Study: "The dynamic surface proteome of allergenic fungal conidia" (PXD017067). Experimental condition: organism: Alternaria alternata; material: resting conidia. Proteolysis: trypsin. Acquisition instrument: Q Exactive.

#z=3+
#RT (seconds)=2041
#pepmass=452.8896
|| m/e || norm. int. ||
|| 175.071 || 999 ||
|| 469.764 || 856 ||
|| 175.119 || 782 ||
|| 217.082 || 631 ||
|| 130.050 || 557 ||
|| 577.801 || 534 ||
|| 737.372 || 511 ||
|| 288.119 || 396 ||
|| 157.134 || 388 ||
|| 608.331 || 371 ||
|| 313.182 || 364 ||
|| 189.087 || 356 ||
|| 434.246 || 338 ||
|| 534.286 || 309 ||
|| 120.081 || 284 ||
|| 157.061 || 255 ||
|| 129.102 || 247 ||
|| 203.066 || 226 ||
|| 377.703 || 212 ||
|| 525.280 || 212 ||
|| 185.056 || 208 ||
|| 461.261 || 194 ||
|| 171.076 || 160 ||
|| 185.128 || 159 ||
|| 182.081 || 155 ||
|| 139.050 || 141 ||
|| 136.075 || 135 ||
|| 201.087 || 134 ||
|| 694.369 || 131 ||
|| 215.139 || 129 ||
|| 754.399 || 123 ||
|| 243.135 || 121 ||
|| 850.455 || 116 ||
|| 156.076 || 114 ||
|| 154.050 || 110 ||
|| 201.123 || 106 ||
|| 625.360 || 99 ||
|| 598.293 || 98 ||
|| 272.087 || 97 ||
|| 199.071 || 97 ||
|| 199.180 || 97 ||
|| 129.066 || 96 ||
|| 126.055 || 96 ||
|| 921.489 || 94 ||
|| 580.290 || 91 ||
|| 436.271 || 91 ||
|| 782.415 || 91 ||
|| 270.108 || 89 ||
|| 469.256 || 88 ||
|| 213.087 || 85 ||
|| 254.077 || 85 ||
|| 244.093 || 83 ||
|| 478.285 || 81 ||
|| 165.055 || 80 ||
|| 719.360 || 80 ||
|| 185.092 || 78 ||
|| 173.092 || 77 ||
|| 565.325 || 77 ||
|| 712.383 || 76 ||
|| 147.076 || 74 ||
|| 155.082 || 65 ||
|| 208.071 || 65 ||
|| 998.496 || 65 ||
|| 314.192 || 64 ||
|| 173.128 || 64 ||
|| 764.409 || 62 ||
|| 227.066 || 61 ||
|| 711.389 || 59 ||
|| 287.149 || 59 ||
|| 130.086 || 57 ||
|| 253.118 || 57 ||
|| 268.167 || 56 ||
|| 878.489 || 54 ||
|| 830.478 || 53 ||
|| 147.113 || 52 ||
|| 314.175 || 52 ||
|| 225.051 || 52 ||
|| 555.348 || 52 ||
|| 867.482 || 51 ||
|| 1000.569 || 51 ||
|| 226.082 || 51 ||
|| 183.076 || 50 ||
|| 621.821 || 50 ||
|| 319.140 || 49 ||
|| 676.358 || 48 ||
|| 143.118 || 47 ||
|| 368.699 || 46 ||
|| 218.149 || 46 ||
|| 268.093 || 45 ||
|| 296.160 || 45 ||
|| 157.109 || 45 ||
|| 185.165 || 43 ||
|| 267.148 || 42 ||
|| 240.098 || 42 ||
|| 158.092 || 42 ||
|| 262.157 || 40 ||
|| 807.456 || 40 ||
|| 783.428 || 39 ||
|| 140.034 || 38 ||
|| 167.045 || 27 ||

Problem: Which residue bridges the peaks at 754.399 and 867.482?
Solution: The interval measures 113.083 and matches leucine or isoleucine (L/I), residue mass 113.084.

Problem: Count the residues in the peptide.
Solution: Peptide length = 11 residues.

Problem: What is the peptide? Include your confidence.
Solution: DSSEAIEFFRR [confident]

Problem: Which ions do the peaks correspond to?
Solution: a(2) (175.071) | y(7)^2 (469.764) | y(1) (175.119) | internal SE (217.082) | y(9)^2 (577.801) | y(5)-NH3 (737.372) | internal SEA (288.119) | internal AI-CO (157.134) | y(4)-NH3 (608.331) | y(4)^2 (313.182) | internal SE-CO (189.087) | y(6)^2 (434.246) | y(8)^2 (534.286) | immonium F (120.081) | b(2) (203.066) | y(5)^2 (377.703) | y(8)-H2O^2 (525.280) | b(2)-H2O (185.056) | y(3)-NH3 (461.261) | internal AI (185.128) | internal EA (201.087) | internal IE-CO (215.139) | y(5) (754.399) | internal IE (243.135) | y(6)-NH3 (850.455) | y(4) (625.360) | b(3)-H2O (272.087) | internal SE-H2O (199.071) | y(7)-NH3 (921.489) | internal EFFR (580.290) | internal SEA-H2O (270.108) | y(3) (478.285) | internal EA-CO (173.092) | y(2)-NH3 (314.192) | y(6) (867.482) | internal EA-H2O (183.076) | y(5)-H2O^2 (368.699) | y(1)-H2O (157.109) | y(1)-NH3 (158.092)

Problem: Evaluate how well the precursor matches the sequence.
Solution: Computed m/z 452.8896, giving 0.0 ppm error.